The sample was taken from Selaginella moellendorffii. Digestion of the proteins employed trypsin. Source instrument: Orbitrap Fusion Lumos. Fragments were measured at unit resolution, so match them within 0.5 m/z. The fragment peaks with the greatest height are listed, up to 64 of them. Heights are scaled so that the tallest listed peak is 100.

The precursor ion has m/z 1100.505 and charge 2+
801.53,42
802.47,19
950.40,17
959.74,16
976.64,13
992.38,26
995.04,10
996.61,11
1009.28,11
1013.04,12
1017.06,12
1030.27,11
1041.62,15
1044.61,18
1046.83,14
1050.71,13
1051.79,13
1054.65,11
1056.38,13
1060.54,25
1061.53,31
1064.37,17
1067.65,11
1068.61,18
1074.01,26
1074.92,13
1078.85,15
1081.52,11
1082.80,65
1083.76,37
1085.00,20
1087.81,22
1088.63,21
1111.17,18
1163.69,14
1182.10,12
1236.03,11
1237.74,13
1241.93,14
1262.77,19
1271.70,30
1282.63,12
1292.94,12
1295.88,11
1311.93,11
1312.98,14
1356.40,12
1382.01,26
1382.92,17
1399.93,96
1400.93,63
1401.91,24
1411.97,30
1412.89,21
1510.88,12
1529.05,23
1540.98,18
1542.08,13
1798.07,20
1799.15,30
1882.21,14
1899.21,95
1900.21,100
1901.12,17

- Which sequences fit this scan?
  YVDFFEPNTQAVEWATPW 98%

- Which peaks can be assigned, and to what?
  {"b6": 801.53, "b6 isotope": 802.47, "y8": 959.74, "y9": 1087.81, "b10": 1241.93, "b11-17": 1295.88, "b11": 1312.98, "y12-18": 1382.01, "y12-18 isotope": 1382.92, "y12": 1399.93, "y12 isotope": 1400.93, "b12": 1411.97, "b12 isotope": 1412.89, "y13": 1529.05, "b13": 1540.98, "b13 isotope": 1542.08, "b15": 1798.07, "b16": 1899.21, "b16 isotope": 1900.21}

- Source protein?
  Chlorophyll a-b binding protein, chloroplastic (Lhcb6-1, D8SRZ1), residues 162 to 179.